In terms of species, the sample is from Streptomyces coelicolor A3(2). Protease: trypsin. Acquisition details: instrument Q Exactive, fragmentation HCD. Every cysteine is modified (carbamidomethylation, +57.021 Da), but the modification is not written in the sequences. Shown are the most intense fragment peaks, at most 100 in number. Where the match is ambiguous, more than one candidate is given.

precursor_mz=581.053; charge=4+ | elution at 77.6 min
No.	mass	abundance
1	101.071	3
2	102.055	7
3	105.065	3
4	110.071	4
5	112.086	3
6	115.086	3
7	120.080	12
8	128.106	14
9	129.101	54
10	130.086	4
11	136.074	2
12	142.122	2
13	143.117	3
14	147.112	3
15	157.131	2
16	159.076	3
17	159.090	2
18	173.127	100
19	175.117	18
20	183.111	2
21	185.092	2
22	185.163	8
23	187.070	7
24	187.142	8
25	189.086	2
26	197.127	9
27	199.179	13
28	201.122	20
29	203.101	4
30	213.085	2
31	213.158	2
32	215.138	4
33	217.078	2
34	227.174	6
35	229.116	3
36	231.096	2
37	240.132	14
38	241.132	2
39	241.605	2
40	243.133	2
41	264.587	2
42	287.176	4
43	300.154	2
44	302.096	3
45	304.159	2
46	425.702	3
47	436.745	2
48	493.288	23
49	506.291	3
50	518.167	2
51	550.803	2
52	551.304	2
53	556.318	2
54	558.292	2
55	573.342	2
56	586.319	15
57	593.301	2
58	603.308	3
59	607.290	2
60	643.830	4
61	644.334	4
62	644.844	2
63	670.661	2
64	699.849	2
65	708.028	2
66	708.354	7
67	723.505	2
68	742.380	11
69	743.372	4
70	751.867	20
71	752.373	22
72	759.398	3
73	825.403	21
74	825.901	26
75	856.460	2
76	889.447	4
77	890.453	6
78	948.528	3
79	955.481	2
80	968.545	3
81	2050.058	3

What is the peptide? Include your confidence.
SILTEKFSEDADLIGELRER
Est. probability: 99%
Lower-ranked matches: nothing close

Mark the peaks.
Imm-E (102.055) | Imm-R-17 (112.086) | Imm-F (120.080) | DA-28 internal (159.076) | a2 (173.127) | y1 (175.117) | b2-18 (183.111) | DA internal (187.070) | LT-28 internal (187.142) | SE-28 internal (189.086) | LT-18 internal (197.127) | IL-28 internal (199.179) | b2 (201.122) | TE-28 internal (203.101) | TE-18 internal (213.085) | LT internal (215.138) | SE internal (217.078) | IL internal (227.174) | DL internal (229.116) | TE internal (231.096) | EL internal (243.133) | y4^2+ (287.176) | ADL internal (300.154) | DAD internal (302.096) | y2 (304.159) | y7^2+ (436.745) | y8^2+ (493.288) | y9^2+ (550.803) | y9^2+ M+1 (551.304) | y4-17 (556.318) | y4 (573.342) | y10^2+ (586.319) | y15^3+ (593.301) | y11^2+ (643.830) | y11^2+ M+1 (644.334) | y12^2+ (708.354) | y6-17 (742.380) | y13^2+ (751.867) | y13^2+ M+1 (752.373) | y6 (759.398) | y14^2+ (825.403) | y14^2+ M+1 (825.901) | y15^2+ (889.447) | y8-17 (968.545)